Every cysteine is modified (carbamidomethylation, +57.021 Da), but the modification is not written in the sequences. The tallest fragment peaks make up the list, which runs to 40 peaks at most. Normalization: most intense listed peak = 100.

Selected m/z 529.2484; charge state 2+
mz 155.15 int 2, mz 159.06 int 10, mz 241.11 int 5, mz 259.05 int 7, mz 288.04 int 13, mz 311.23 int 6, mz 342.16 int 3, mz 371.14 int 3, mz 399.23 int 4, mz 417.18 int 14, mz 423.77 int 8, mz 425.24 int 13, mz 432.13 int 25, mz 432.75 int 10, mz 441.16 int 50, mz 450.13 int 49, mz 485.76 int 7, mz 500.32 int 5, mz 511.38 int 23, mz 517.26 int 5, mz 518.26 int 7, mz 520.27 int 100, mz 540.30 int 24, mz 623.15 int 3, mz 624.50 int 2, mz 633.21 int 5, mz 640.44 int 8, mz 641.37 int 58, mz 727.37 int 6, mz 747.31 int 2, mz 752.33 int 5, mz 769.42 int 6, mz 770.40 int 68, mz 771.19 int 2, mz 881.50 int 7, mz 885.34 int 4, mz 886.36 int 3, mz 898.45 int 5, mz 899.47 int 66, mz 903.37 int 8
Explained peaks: 520.27: precursor-H2O^2+, 770.40: y7, 899.47: y8, 641.37: y6, 450.13: y8^2+, 540.30: y5, 417.18: b4, 288.04: b3, 425.24: y4, 159.06: b2, 903.37: b9, 881.50: y8-H2O, 518.26: b5, 485.76: y9^2+, 311.23: y3, 633.21: b6, 752.33: y7-H2O, 500.32: b5-H2O, 885.34: b9-H2O, 399.23: b4-H2O, 155.15: y1, 747.31: b7
Suggested sequence: SAEETDNGVK[+8.0142]
Confidence: 99%
Elemental formula: C35[13C]6H68N10[15N]2O20
Calculated monoisotopic mass: 1056.4815 Da
Precursor mass error: +0.7 ppm
Bonds covered: 8 of 9
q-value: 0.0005
Order taken from the database: G8-V9

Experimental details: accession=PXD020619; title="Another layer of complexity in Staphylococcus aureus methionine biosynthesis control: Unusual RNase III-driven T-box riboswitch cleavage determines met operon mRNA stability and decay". Sample origin: Staphylococcus aureus subsp. aureus str. Newman. The peptides result from digestion with trypsin. Expect fragment mass errors of up to 0.5 m/z.